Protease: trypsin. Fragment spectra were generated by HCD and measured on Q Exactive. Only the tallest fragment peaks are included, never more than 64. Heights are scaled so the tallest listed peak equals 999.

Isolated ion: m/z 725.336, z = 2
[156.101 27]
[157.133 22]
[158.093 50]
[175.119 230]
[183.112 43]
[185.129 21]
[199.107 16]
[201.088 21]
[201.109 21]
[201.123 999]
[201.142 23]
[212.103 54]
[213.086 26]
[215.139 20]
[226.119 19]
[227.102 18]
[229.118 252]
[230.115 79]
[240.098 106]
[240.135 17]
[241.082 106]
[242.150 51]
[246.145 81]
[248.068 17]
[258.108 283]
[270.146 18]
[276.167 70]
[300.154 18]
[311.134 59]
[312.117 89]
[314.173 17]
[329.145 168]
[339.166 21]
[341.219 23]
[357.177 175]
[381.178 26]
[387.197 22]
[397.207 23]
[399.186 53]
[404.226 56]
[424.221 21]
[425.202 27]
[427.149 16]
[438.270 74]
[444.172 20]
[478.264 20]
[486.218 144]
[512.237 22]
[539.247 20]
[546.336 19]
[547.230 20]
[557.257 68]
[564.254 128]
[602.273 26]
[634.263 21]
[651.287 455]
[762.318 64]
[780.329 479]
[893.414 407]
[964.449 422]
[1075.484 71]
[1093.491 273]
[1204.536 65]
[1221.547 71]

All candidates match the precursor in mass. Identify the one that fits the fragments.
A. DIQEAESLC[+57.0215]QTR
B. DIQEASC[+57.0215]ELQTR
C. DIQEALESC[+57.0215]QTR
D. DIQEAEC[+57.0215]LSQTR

C, that is, DIQEALESC[+57.0215]QTR. Matched b and y ion counts: 12 for A, 11 for B, 14 for C and 11 for D.

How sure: almost certain, 99%
Matched peaks: {"175.12": "y1 +R", "276.17": "y2 +T", "404.23": "y3 +Q", "564.25": "y4 +C[+57.0215]", "651.29": "y5 +S", "780.33": "y6 +E", "893.41": "y7 +L", "964.45": "y8 +A", "1093.49": "y9 +E", "1221.55": "y10 +Q", "229.12": "b2 +DI", "357.18": "b3 +Q", "486.22": "b4 +E", "557.26": "b5 +A", "158.09": "y1-NH3", "387.20": "y3-NH3", "547.23": "y4-NH3", "634.26": "y5-NH3", "762.32": "y6-H2O", "1075.48": "y9-H2O", "1204.54": "y10-NH3", "602.27": "y10-H2O(2+)", "339.17": "b3-H2O", "539.25": "b5-H2O", "201.12": "a2", "157.13": "int. AL-CO", "185.13": "int. AL", "201.09": "int. EA", "212.10": "int. QT-H2O", "230.12": "int. QT", "240.10": "int. QE-H2O", "242.15": "int. IQ", "248.07": "int. SC[+57.0215]", "258.11": "int. QE", "311.13": "int. QEA-H2O", "314.17": "int. EAL", "329.15": "int. QEA"}